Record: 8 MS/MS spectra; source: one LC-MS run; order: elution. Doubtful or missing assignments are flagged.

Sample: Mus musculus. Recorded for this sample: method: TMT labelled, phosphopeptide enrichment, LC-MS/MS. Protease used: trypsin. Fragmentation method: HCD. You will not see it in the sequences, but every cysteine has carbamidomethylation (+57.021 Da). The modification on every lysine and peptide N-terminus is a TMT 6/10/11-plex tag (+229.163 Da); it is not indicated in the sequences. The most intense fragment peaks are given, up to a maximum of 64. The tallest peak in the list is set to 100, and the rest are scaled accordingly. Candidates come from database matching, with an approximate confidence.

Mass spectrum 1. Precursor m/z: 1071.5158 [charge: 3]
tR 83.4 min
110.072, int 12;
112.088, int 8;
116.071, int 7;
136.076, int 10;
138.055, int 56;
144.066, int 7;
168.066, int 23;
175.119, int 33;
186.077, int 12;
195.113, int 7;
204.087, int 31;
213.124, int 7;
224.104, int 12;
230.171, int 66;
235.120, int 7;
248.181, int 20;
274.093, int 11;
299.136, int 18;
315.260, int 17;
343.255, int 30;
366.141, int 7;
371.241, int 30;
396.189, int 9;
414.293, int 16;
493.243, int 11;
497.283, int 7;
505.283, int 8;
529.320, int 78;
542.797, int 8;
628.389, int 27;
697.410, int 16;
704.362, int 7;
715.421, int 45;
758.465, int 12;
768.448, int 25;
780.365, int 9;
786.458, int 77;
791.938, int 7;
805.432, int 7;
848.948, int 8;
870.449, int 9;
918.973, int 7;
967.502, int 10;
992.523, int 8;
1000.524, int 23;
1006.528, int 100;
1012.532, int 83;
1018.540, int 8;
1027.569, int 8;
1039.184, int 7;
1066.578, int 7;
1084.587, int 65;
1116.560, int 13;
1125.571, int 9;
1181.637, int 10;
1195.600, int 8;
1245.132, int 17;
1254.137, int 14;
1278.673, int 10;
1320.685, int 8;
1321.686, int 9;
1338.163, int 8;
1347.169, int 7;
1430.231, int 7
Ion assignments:
| m/z | ion |
|---|---|
| 175.12 | y1 |
| 371.24 | y3 |
| 343.26 | b1 |
| 414.29 | b2 |
| 529.32 | b3 |
| 628.39 | b4 |
| 715.42 | b5 |
| 786.46 | b6 |
| 1027.57 | b9 |
| 1084.59 | b10 |
| 1181.64 | b11 |
| 805.43 | b15++ |
| 848.95 | b16++ |
| 497.28 | y5-H3PO4 |
| 697.41 | b5-H2O |
| 768.45 | b6-H2O |
| 1066.58 | b10-H2O |
| 315.26 | a1 |
| 758.47 | a6 |
| 195.11 | internal-PP |
| 235.12 | internal-PH |
| 299.14 | internal-PSGG |
| 396.19 | internal-PSGGP |
| 493.24 | internal-PSGGPP |
| 110.07 | Imm-H |
| 112.09 | Imm-R-NH3 |
| 136.08 | Imm-Y |
| 230.17 | cleaved tag |
Potential peptides:
- LADVSAPSGGPPPPHSPYSGPPS[Phospho]RGS[Phospho]PVR 0.25
- LADVSAPSGGPPPPHSPYS[Phospho]GPPSRGS[Phospho]PVR 0.20
- LADVSAPSGGPPPPHSPY[Phospho]SGPPSRGS[Phospho]PVR 0.20
- LADVSAPSGGPPPPHS[Phospho]PYSGPPSRGS[Phospho]PVR 0.10
- anything else 0.25

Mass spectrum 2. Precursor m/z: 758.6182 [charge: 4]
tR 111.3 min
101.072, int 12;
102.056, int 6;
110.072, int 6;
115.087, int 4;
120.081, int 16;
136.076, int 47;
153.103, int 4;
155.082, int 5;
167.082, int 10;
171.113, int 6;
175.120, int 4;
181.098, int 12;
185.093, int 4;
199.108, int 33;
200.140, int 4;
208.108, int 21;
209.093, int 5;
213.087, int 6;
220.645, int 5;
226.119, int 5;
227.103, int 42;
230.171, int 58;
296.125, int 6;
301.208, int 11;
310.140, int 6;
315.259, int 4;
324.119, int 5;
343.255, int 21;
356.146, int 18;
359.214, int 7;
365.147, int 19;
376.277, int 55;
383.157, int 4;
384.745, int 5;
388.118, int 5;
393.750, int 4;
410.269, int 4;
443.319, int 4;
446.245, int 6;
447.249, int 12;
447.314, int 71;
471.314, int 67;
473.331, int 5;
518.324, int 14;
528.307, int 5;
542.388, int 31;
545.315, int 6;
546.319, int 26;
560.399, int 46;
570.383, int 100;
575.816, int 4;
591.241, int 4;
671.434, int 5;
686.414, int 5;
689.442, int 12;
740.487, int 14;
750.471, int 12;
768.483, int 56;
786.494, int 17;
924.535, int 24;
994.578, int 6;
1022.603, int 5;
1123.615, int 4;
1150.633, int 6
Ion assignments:
| m/z | ion |
|---|---|
| 376.28 | y1 |
| 447.31 | y2 |
| 560.40 | y3 |
| 689.44 | y4 |
| 786.49 | y5 |
| 393.75 | y5++ |
| 343.26 | b1 |
| 471.31 | b2 |
| 570.38 | b3 |
| 768.48 | b5 |
| 994.58 | b7 |
| 1123.62 | b8 |
| 671.43 | y4-H2O |
| 384.75 | y5-H2O++ |
| 750.47 | b5-H2O |
| 315.26 | a1 |
| 443.32 | a2 |
| 542.39 | a3 |
| 740.49 | a5 |
| 171.11 | internal-PT-CO |
| 181.10 | internal-PT-H2O |
| 199.11 | internal-PT |
| 209.09 | internal-PE-H2O |
| 227.10 | internal-PE |
| 356.15 | internal-PEE |
| 101.07 | Imm-Q |
| 102.06 | Imm-E |
| 230.17 | cleaved tag |
Potential peptides:
- LQVPTPEEM[Oxidation]SNLT[Phospho]PESS[Phospho]PELAK 0.30
- LQVPTPEEM[Oxidation]SNLTPES[Phospho]S[Phospho]PELAK 0.25
- LQVPTPEEM[Oxidation]S[Phospho]NLT[Phospho]PESSPELAK 0.20
- LQVPTPEEM[Oxidation]SNLT[Phospho]PES[Phospho]SPELAK 0.15
- anything else 0.10
Taxon: Mus musculus

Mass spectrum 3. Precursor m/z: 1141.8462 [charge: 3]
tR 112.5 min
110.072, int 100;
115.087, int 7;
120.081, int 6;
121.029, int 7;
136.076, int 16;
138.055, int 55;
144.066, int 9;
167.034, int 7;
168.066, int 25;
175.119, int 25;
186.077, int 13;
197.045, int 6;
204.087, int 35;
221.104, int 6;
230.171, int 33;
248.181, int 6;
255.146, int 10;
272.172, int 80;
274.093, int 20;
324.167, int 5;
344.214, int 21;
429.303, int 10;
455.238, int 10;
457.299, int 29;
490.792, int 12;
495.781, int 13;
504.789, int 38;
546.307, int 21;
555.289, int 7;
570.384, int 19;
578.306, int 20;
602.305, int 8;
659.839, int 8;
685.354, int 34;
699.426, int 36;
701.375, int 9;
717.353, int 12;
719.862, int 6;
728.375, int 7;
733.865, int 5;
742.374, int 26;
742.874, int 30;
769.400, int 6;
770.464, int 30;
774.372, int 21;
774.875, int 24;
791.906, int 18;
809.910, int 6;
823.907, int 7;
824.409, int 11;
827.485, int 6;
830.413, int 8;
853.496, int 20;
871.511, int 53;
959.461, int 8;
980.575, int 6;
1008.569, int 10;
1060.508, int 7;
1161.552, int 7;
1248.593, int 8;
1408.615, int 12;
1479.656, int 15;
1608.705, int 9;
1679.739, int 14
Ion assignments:
| m/z | ion |
|---|---|
| 175.12 | y1 |
| 272.17 | y2 |
| 344.21 | b1 |
| 457.30 | b2 |
| 570.38 | b3 |
| 699.43 | b4 |
| 770.46 | b5 |
| 871.51 | b6 |
| 1008.57 | b7 |
| 504.79 | b7++ |
| 578.31 | b8++ |
| 659.84 | b9++ |
| 717.35 | b10++ |
| 774.37 | b11++ |
| 823.91 | b12++ |
| 959.46 | b15++ |
| 255.15 | y2-NH3 |
| 455.24 | y4-H3PO4 |
| 602.31 | y5-H3PO4 |
| 701.38 | y6-H3PO4 |
| 830.41 | y7-H3PO4 |
| 1060.51 | y9-H3PO4 |
| 1161.55 | y10-H3PO4 |
| 1248.59 | y11-H3PO4 |
| 1408.62 | y12-H3PO4 |
| 1479.66 | y13-H3PO4 |
| 1608.71 | y14-H3PO4 |
| 1679.74 | y15-H3PO4 |
| 853.50 | b6-H2O |
| 495.78 | b7-H2O++ |
| 429.30 | a2 |
| 980.58 | a7 |
| 110.07 | Imm-H |
| 120.08 | Imm-F |
| 136.08 | Imm-Y |
| 230.17 | cleaved tag |
| 774.88 | b11++ iso1 |
| 824.41 | b12++ iso1 |
Potential peptides:
- NIIEATHM[Oxidation]YDNVAEACSTTEEVFNS[Phospho]PR 0.99
Modified residues: oxidation on M8 and phosphorylation on S25
Taxon: Mus musculus

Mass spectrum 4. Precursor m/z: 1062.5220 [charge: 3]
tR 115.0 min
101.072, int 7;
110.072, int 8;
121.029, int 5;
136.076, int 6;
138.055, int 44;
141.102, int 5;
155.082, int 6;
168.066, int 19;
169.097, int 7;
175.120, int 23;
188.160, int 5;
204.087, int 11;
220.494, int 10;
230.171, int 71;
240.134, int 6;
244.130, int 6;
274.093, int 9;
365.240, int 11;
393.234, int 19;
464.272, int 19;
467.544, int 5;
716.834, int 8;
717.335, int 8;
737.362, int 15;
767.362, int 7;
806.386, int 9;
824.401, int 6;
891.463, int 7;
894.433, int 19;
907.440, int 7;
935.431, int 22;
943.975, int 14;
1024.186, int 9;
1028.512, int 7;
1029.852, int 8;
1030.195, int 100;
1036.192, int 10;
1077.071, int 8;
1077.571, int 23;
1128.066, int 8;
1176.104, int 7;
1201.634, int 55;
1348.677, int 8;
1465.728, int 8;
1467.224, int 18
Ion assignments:
| m/z | ion |
|---|---|
| 175.12 | y1 |
| 891.46 | y8 |
| 1201.63 | y12 |
| 1077.07 | y20++ |
| 393.23 | b1 |
| 464.27 | b2 |
| 737.36 | b5 |
| 806.39 | b6-H3PO4 |
| 935.43 | b7-H3PO4 |
| 716.83 | b11-H3PO4++ |
| 894.43 | b14-H3PO4++ |
| 943.98 | b15-H3PO4++ |
| 1176.10 | b21-H3PO4++ |
| 365.24 | a1 |
| 1029.85 | precursor-H3PO4+++ |
| 240.13 | internal-PAA |
| 101.07 | Imm-Q |
| 136.08 | Imm-Y |
| 230.17 | cleaved tag |
| 717.34 | b11-H3PO4++ iso1 |
Potential peptides:
- YAASDS[Phospho]EPERDELLVPAAAGPYATVQR 0.90
Modified residues: phosphorylation on S6
Taxon: Mus musculus

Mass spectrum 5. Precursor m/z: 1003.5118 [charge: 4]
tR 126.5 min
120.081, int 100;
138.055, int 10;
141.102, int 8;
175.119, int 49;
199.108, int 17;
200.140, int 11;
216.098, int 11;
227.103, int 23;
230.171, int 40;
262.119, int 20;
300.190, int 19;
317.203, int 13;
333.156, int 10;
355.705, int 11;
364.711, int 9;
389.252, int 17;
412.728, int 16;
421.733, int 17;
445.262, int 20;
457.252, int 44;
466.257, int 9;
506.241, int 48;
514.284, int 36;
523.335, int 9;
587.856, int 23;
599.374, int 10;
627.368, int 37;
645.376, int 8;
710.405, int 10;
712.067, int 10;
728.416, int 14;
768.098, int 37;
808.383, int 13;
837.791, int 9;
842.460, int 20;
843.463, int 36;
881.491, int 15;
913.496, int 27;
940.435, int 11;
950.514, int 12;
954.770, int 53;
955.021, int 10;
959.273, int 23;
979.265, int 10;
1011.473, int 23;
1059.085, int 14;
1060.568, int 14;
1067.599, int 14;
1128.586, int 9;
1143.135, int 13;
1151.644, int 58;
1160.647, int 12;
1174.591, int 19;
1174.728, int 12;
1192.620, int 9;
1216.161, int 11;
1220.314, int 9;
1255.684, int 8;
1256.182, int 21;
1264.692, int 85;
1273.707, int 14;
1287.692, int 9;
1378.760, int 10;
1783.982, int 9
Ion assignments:
| m/z | ion |
|---|---|
| 175.12 | y1 |
| 389.25 | y3 |
| 523.34 | y7++ |
| 587.86 | y8++ |
| 317.20 | b1 |
| 445.26 | b2 |
| 940.44 | b6 |
| 1011.47 | b7 |
| 1783.98 | y14-H3PO4 |
| 1067.60 | y17-H3PO4++ |
| 1151.64 | y19-H3PO4++ |
| 1216.16 | y20-H3PO4++ |
| 1264.69 | y21-H3PO4++ |
| 514.28 | b3-H3PO4 |
| 627.37 | b4-H3PO4 |
| 728.42 | b5-H3PO4 |
| 808.38 | b5-H2O |
| 842.46 | b6-H3PO4 |
| 913.50 | b7-H3PO4 |
| 1060.57 | b8-H3PO4 |
| 1287.69 | b10-H3PO4 |
| 199.11 | internal-PE-CO |
| 216.10 | internal-TN |
| 227.10 | internal-PE |
| 262.12 | internal-FN |
| 333.16 | internal-NAF |
| 120.08 | Imm-F |
| 230.17 | cleaved tag |
Potential peptides:
- SQS[Phospho]LTNAFNLPEPAPPRPSLS[Phospho]QDEVKAETIR 0.50
- SQS[Phospho]LTNAFNLPEPAPPRPS[Phospho]LSQDEVKAETIR 0.45
Taxon: Mus musculus

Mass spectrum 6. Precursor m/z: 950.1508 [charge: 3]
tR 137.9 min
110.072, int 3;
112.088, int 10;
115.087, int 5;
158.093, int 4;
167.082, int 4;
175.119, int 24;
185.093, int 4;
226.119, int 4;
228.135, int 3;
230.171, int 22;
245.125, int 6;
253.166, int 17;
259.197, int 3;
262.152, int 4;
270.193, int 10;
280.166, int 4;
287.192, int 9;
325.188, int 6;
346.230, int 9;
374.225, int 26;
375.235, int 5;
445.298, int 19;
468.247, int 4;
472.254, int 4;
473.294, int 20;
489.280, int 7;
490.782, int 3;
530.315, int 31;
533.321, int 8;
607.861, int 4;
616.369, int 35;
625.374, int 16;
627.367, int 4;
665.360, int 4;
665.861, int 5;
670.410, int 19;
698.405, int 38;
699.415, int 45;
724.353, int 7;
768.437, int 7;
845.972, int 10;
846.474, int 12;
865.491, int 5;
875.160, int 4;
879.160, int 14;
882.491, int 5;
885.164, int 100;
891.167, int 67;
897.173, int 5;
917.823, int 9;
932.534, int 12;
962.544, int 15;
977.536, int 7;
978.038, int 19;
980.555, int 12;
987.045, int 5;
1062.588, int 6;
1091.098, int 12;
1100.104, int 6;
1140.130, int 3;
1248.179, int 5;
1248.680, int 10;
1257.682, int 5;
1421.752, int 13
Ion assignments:
| m/z | ion |
|---|---|
| 175.12 | y1 |
| 262.15 | y2 |
| 375.24 | y3 |
| 489.28 | y4 |
| 699.42 | y6 |
| 665.36 | y11++ |
| 287.19 | b1 |
| 374.23 | b2 |
| 473.29 | b3 |
| 530.32 | b4 |
| 627.37 | b5 |
| 698.41 | b6 |
| 882.49 | b8 |
| 158.09 | y1-NH3 |
| 245.13 | y2-NH3 |
| 472.25 | y4-NH3 |
| 768.44 | y7-H3PO4 |
| 865.49 | y8-H3PO4 |
| 962.54 | y9-H3PO4 |
| 616.37 | y11-H3PO4++ |
| 1421.75 | b13-H3PO4 |
| 845.97 | b15-H3PO4++ |
| 259.20 | a1 |
| 346.23 | a2 |
| 445.30 | a3 |
| 670.41 | a6 |
| 167.08 | internal-PS-H2O |
| 185.09 | internal-PS |
| 226.12 | internal-GPA |
| 228.14 | internal-IN |
| 270.19 | internal-LR |
| 325.19 | internal-PIN |
| 112.09 | Imm-R-NH3 |
| 230.17 | cleaved tag |
| 665.86 | y11++ iso1 |
| 846.47 | b15-H3PO4++ iso1 |
Potential peptides:
- GSVGPAPSLS[Phospho]ELDLRPPS[Phospho]PINLSR 0.90
- GSVGPAPS[Phospho]LSELDLRPPS[Phospho]PINLSR 0.10
Modified residues: phosphorylation on S10 and phosphorylation on S18
Taxon: Mus musculus

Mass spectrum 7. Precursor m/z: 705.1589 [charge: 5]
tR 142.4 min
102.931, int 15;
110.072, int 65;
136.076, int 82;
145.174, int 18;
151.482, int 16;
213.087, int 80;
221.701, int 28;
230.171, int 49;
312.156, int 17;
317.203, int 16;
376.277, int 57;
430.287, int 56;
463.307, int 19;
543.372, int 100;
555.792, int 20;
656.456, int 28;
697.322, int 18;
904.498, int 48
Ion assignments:
| m/z | ion |
|---|---|
| 376.28 | y1 |
| 463.31 | y2 |
| 904.50 | y6 |
| 317.20 | b1 |
| 430.29 | b2 |
| 543.37 | b3 |
| 656.46 | b4 |
| 555.79 | y8-H3PO4++ |
| 213.09 | internal-PD |
| 312.16 | internal-PDV |
| 110.07 | Imm-H |
| 136.08 | Imm-Y |
| 230.17 | cleaved tag |
Potential peptides:
- SLLLADSNGYTNLPDVVQPSHS[Phospho]PTENSK 0.85
- anything else 0.15
Modified residues: phosphorylation on S22
Taxon: Mus musculus

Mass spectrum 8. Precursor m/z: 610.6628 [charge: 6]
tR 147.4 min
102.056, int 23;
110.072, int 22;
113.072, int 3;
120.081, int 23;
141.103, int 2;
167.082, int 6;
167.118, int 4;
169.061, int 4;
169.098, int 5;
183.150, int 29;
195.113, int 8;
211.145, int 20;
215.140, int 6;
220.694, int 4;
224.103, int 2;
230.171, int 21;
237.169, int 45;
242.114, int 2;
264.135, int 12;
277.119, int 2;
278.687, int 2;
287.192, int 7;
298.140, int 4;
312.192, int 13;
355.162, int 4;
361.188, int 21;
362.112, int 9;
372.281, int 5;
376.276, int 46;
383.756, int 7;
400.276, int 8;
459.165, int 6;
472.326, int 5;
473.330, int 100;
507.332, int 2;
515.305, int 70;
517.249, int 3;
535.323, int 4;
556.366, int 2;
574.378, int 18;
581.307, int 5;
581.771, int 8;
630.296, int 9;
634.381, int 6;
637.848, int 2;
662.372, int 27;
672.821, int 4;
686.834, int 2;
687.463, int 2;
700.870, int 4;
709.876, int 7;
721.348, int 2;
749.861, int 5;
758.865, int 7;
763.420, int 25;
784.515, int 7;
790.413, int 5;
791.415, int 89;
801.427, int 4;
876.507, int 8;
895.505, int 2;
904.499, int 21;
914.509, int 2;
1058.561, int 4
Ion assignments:
| m/z | ion |
|---|---|
| 376.28 | y1 |
| 473.33 | y2 |
| 237.17 | y2++ |
| 574.38 | y3 |
| 687.46 | y4 |
| 784.52 | y5 |
| 287.19 | b1 |
| 400.28 | b2 |
| 515.31 | b3 |
| 662.37 | b4 |
| 791.42 | b5 |
| 904.50 | b6 |
| 556.37 | y3-H2O |
| 278.69 | y3-H2O++ |
| 383.76 | y5-H2O++ |
| 372.28 | a2 |
| 634.38 | a4 |
| 763.42 | a5 |
| 876.51 | a6 |
| 141.10 | internal-PA-CO |
| 167.12 | internal-PP-CO |
| 169.10 | internal-PA |
| 183.15 | internal-IP-CO |
| 195.11 | internal-PP |
| 211.15 | internal-IP |
| 215.14 | internal-LT |
| 224.10 | internal-SGP-H2O |
| 242.11 | internal-SGP |
| 277.12 | internal-FE |
| 298.14 | internal-PAE |
| 312.19 | internal-TPL |
| 355.16 | internal-GPAE |
| 362.11 | internal-PPS[Phospho] |
| 459.17 | internal-PPPS[Phospho] |
| 535.32 | internal-PPLNL |
| 102.06 | Imm-E |
| 110.07 | Imm-H |
| 120.08 | Imm-F |
| 230.17 | cleaved tag |
Potential peptides:
- GLDFEIPPPS[Phospho]PPLNLHELSGPAEGTPLTPK 0.40
- GLDFEIPPPSPPLNLHELSGPAEGT[Phospho]PLTPK 0.35
- GLDFEIPPPSPPLNLHELS[Phospho]GPAEGTPLTPK 0.10
Taxon: Mus musculus